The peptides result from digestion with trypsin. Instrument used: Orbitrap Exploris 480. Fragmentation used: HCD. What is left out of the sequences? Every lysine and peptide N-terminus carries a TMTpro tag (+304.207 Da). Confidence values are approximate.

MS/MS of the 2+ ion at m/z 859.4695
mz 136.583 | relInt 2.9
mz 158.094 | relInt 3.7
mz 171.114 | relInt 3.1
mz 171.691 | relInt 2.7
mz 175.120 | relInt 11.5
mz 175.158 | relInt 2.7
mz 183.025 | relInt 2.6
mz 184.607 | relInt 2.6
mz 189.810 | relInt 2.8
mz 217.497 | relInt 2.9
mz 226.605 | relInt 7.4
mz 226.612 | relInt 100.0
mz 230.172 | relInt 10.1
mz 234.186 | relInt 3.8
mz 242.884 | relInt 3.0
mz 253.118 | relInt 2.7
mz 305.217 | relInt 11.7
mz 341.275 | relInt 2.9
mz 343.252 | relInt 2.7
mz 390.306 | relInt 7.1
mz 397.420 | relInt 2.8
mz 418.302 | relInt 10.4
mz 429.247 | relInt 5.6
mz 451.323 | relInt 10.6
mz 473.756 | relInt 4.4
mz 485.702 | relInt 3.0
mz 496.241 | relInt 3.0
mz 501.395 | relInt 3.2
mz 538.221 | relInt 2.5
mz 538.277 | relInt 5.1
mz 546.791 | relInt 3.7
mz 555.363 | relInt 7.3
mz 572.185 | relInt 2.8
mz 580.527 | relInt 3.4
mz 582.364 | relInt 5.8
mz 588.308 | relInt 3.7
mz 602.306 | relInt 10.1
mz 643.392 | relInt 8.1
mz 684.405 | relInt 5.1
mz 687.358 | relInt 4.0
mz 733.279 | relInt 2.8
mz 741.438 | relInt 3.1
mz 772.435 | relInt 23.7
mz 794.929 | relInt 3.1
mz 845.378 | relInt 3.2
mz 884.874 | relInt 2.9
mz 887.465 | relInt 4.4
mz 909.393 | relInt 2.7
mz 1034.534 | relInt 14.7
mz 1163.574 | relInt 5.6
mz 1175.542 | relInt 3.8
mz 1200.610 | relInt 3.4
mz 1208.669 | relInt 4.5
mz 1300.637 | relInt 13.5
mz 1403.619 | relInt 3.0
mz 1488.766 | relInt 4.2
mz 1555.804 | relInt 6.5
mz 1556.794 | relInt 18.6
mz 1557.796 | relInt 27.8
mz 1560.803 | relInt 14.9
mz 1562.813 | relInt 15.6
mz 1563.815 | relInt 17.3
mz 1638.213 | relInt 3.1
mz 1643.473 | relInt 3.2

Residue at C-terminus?
Arginine [R].

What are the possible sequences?
LHEFDEQVAAVR
Conf.: 0.99

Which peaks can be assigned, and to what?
{"y1": 175.120, "y6": 643.392, "y7": 772.435, "y8": 887.465, "y9": 1034.534, "y10": 1163.574, "y11": 1300.637, "b1": 418.302, "b2": 555.363, "b3": 684.405, "b6(2+)": 538.277, "b7(2+)": 602.306, "b9(2+)": 687.358, "y1-17": 158.094, "a1": 390.306, "intact tag": 305.217}